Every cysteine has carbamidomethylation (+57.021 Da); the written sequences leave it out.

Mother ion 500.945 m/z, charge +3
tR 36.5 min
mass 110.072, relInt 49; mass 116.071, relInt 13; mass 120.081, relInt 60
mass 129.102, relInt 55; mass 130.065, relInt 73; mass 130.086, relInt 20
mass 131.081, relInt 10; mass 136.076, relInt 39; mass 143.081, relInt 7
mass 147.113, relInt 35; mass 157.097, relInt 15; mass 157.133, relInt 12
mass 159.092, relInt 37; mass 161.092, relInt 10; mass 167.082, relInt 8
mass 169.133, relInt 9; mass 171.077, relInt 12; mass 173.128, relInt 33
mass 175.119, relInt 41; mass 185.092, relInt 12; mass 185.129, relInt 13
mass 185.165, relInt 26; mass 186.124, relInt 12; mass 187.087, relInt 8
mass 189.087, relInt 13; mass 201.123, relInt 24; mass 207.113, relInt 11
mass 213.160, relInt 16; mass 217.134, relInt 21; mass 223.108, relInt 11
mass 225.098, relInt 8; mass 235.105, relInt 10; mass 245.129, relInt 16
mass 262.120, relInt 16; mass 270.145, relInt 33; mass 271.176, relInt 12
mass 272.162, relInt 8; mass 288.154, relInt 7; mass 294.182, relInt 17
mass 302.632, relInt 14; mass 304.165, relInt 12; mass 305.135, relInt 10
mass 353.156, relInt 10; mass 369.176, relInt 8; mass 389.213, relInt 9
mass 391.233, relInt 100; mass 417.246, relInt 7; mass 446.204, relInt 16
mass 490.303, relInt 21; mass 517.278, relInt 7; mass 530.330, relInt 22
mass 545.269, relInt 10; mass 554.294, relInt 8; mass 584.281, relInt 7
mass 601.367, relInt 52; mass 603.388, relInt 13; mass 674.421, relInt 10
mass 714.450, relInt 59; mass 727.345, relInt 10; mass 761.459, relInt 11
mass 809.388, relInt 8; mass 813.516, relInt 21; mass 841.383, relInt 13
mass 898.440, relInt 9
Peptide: KPGVDGWSAIVPFK, 99%
Formula: C72H109N17O18; Calculated monoisotopic mass: 1499.8136 Da; Matched intensity: 32%; Bond coverage: 8 of 13; Protein match: Solute carrier family 13 (A0A0S4MJK8); Stretches of unproven order: K1-G6
Explained peaks: imm(F) 120.081 | y1-H2O 129.102 | y1-NH3 130.086 | y1 147.113 | imm(W) 159.092 | int SAI 272.162 | y2 294.182 | int PGVD 369.176 | y3 391.233 | y4 490.303 | b6 554.294 | y5 603.388 | y6 674.421 | y7 761.459 | b8-H2O 809.388 | b9 898.440

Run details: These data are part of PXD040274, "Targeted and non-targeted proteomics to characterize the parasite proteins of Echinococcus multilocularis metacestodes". Species of origin: Echinococcus multilocularis. The sample: material: metacestode vesicle tissue; method: nanoLC C18, Q Exactive, data-dependent label-free. Proteolysis was carried out with trypsin. MS/MS fragmentation: HCD.